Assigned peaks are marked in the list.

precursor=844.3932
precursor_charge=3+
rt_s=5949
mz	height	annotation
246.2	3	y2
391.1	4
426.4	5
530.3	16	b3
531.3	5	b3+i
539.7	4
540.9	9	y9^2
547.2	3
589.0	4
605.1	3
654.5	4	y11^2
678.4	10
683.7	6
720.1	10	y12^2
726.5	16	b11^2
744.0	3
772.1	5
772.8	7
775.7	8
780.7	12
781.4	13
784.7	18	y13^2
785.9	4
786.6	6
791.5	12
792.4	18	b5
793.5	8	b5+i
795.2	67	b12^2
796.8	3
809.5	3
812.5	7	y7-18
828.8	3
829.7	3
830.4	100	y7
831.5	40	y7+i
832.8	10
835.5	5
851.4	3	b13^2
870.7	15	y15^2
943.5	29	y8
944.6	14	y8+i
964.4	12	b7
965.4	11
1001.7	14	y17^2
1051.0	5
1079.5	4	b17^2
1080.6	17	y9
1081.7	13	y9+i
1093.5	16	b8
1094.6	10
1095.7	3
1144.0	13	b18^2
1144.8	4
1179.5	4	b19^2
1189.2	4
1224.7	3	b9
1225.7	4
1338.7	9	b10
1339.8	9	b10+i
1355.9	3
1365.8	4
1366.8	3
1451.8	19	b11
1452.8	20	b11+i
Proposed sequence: (+229.16)-NADFDGDEMNLHLPQTEEAR
Assignment confidence: confident, 99%
Calculated monoisotopic mass: 2530.1597 Da; Mass error: -0.8 ppm; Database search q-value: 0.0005; Source protein: DNA-directed RNA polymerase subunit (PAPYR_1199, A0ABQ8UWU1); Order taken from the database: N1-D3, F4-D5, G6-D7, P14-E17

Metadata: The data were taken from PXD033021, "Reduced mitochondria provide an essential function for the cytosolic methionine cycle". Sample from Paratrimastix pyriformis. The sample: material: cells; tmt channels: differential centrifugation subcellular fractions (LOPIT). The protein sample was treated with trypsin for digestion. Fragment spectra were generated by CID and measured on Orbitrap Fusion. Low-resolution MS/MS; allow 0.5 m/z on fragment masses.